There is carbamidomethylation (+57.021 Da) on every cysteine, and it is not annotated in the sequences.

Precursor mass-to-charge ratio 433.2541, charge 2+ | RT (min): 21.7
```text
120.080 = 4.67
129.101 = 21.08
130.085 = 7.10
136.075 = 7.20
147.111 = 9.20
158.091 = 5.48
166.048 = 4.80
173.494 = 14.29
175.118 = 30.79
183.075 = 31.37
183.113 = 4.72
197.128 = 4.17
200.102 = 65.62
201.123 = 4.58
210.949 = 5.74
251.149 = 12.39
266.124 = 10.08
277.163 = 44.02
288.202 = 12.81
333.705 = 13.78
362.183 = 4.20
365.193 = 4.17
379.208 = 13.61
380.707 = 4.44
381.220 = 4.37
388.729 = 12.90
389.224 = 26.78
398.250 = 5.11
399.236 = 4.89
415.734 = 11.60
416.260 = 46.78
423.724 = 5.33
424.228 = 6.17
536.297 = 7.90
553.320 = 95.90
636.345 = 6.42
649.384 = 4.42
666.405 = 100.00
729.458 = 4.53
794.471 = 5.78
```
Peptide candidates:
1. AQLHQLR (secure)
Precursor mass error: +0.8 ppm
Explained intensity: 78%
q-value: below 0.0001
Taxon: Mus musculus
Neutral mass: 864.494 Da
Marked peaks:
158.09: y1-NH3
175.12: y1
183.08: b2-NH3
200.10: b2
251.15: internal LH
266.12: internal HQ
277.16: y4(2+)
288.20: y2
333.71: y5(2+)
379.21: internal QLH
389.22: y6-NH3(2+)
398.25: y3-H2O
399.24: y3-NH3
416.26: y3
536.30: y4-NH3
553.32: y4
649.38: y5-NH3
666.41: y5
794.47: y6

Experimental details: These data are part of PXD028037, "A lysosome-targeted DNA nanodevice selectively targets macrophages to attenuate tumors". Species sampled: Mus musculus. The protein sample was treated with trypsin for digestion. These are HCD spectra acquired on Orbitrap Fusion Lumos.